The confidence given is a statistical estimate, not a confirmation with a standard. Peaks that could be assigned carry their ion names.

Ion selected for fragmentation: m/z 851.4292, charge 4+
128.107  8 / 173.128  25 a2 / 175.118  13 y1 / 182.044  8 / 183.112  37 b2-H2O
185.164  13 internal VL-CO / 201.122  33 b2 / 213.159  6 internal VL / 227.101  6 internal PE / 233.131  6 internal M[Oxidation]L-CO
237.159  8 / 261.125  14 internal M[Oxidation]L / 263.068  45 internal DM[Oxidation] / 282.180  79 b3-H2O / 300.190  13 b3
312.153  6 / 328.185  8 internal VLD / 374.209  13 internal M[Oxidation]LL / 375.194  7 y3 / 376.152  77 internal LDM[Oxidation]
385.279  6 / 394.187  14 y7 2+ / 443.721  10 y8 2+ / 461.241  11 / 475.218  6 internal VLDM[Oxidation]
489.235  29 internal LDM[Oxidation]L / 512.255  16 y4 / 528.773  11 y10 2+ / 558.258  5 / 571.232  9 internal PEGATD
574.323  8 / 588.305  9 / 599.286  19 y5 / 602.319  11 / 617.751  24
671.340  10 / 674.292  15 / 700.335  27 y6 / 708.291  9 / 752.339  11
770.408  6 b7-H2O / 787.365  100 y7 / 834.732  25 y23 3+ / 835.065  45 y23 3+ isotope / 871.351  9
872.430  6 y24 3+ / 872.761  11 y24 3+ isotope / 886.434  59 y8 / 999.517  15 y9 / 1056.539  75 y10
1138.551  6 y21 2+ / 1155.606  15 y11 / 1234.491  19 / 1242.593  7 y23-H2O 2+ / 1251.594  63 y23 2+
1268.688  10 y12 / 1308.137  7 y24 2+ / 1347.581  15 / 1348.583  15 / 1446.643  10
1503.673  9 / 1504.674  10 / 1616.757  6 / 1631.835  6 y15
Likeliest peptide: VTVLDM[Oxidation]LLPEGATDHYFTDLVGLVSTSHAER [0.99]
Calculated monoisotopic mass: 3401.6813 Da; Explained intensity: 80%; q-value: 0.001; Source protein: Dolichyl-diphosphooligosaccharide--protein glycosyltransferase subunit 1 (OST1, P41543); Taxon: Saccharomyces cerevisiae; Observed mass: 3401.688 Da; Residues the ladder does not order: V1-T2, L4-L7, P9-E10, G11-Y16, F17-D19, A29-E30

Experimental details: Sampled organism(s): Saccharomyces cerevisiae. Recorded for this sample: strain: BY4742 derivative; material: purified oligosaccharyltransferase complex; genotype: OST3 complex only (ost6 deletion, OST3 overexpression, OST4-1D4 tag); extract: tryptic peptides, EndoH deglycosylated. Proteins were subjected to digestion with trypsin. Acquisition: HCD on Q Exactive.